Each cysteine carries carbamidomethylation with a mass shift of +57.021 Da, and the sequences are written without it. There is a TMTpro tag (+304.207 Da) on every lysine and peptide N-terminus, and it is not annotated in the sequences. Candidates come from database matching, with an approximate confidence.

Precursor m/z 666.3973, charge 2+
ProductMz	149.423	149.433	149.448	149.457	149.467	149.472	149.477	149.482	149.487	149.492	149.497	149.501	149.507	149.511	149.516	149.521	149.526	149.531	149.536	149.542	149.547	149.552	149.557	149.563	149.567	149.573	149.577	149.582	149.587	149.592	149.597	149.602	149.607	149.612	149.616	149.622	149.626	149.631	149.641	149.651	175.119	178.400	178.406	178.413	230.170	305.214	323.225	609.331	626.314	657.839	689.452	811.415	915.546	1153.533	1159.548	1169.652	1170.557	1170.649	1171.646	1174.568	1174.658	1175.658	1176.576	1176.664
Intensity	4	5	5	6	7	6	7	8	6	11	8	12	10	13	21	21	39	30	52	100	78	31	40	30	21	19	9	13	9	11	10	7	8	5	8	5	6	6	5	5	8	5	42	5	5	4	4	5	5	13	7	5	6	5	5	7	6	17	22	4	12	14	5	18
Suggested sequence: ALSLPELER
Estimated probability: 45%
Lower-ranked matches: anything else (55%)
Neutral mass: 1330.780 Da
Annotated peaks: [(175.119, "y1"), (689.452, "b4"), (915.546, "b6"), (626.314, "y5-NH3"), (305.214, "tag ion")]

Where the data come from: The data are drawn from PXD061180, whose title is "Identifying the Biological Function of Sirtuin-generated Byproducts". The sample material stems from Homo sapiens. Sample details: strain: HCT116; material: cell lysate; extract: soluble fraction after 48-58 °C heat gradient; multiplexed treatments: water control, O-acetyl-ADP-ribose, ADP-ribose, nicotinamide, NAD, AMP (1 mM each). The proteins had been digested by trypsin. Instrument: Orbitrap Fusion Lumos (fragmentation by HCD).